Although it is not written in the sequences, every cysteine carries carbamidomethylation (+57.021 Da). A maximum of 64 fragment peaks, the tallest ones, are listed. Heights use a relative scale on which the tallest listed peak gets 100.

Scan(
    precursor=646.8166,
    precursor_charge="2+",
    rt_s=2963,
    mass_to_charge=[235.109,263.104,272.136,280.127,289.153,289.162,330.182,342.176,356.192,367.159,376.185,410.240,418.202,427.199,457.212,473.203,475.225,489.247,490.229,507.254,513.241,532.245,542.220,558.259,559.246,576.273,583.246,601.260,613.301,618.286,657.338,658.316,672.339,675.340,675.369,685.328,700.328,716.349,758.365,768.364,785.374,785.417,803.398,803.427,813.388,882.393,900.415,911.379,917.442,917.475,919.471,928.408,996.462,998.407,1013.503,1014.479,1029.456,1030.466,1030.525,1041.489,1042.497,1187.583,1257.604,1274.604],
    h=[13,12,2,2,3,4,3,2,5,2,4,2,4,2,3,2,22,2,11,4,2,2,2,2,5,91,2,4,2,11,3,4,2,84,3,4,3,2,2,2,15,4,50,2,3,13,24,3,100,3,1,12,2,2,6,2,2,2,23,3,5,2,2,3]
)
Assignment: DFINQVTGENR, 0.99
Mods: none; Calculated mass: 1291.6157 Da; Error: +2.3 ppm; Explained intensity: 80%; Source protein: Galactose-specific lectin nattectin-like (LOC116046602, A0A8C9Z6A3); Position in protein: 91-101
Peak identities:
y8+ 917.442
y5+ 576.273
y6+ 675.340
y7+ 803.398
y8-NH3+ 900.415
y9+ 1030.525
y4+ 475.225
a2+ 235.109
b2+ 263.104
b5+ 618.286
b4+ 490.229
y9-NH3+ 1013.503
y5-NH3+ 559.246
int(INQ) 356.192
y2+ 289.162
y9-NH3++ 507.254
y3+ 418.202
y6-NH3+ 658.316
b5-NH3+ 601.260
b3+ 376.185
b6-NH3+ 700.328
y4-H2O+ 457.212
y5-NH3++ 280.127
b4-NH3+ 473.203
y5-H2O+ 558.259
int(NQV) 342.176
y2-NH3+ 272.136

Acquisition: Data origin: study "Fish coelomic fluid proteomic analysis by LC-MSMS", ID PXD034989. The digestion used trypsin. Data were collected on timsTOF Pro.